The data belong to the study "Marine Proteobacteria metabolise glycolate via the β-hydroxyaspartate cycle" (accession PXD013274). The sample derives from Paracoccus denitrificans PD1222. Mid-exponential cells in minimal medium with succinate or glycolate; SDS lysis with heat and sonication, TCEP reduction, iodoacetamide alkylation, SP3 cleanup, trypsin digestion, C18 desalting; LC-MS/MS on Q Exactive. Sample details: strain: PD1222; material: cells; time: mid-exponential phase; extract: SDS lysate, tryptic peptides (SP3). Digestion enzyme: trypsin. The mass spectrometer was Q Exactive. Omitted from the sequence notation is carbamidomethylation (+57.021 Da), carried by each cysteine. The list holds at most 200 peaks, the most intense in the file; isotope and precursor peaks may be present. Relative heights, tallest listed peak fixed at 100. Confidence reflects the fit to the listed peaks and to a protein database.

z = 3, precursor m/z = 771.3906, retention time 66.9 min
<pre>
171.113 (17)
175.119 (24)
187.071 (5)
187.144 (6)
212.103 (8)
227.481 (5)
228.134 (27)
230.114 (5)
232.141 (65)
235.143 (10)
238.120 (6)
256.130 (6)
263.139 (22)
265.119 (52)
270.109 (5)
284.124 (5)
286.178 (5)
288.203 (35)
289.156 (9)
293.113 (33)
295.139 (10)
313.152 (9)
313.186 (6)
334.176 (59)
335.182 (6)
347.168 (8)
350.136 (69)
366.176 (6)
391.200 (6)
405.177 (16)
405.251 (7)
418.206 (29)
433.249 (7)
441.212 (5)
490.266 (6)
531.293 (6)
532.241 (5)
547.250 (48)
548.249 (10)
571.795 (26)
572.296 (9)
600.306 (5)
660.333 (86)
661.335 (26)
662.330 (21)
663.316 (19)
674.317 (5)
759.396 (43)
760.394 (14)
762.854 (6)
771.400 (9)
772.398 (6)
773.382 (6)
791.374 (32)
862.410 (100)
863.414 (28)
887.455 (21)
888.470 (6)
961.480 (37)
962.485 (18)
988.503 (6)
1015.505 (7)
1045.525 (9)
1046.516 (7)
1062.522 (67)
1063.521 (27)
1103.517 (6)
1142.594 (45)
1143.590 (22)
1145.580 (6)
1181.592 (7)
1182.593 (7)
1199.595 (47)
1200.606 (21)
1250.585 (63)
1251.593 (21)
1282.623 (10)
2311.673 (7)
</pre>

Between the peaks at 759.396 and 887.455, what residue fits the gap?
The step is 128.059; glutamine (Q) has residue mass 128.059 and matches it.

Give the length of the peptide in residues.
Residue count: 24.

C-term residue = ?
Arginine, symbol R.

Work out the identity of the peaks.
* 175.119 = y1 +R
* 232.141 = y2 +G
* 347.168 = y3 +D
* 418.206 = y4 +A
* 547.250 = y5 +E
* 660.333 = y6 +I
* 759.396 = y7 +V
* 887.455 = y8 +Q
* 988.503 = y9 +T
* 1045.525 = y10 +G
* 1142.594 = y11 +P
* 571.795 = y11^2
* 1199.595 = y12 +G
* 600.306 = y12^2
* 171.113 = b2 +VA
* 334.176 = b3 +Y
* 433.249 = b4 +V
* 490.266 = b5 +G
* 773.382 = b8 +PDA
* 265.119 = y5-18^2
* 1181.592 = y12-18
* 1062.522 = y22-18^2
* 405.251 = a4
* 187.071 = int. DA
* 212.103 = int. GPG
* 228.134 = int. QV
* 230.114 = int. TQ
* 235.143 = int. YV-28
* 238.120 = int. PGT-18
* 256.130 = int. PGT
* 263.139 = int. YV
* 270.109 = int. GPD
* 284.124 = int. PDA
* 313.152 = int. AGPS
* 391.200 = int. AYVG
* 335.182 = b3 isotope
* 548.249 = y5 isotope
* 572.296 = y11^2 isotope
* 661.335 = y6 isotope
* 760.394 = y7 isotope
* 1143.590 = y11 isotope
* 1182.593 = y12-18 isotope
* 1200.606 = y12 isotope

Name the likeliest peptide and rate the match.
VAYVGPDAGPSVGPGTQVIEADGR (prob. 99%)
Likely co-fragmented peptide: YEGMTVAEMQDLR (2+), giving y2 288.203, b2 293.113, b3 350.136, y4 531.293, y5 662.330, y6 791.374, y7 862.410, y8 961.480, y11 1250.585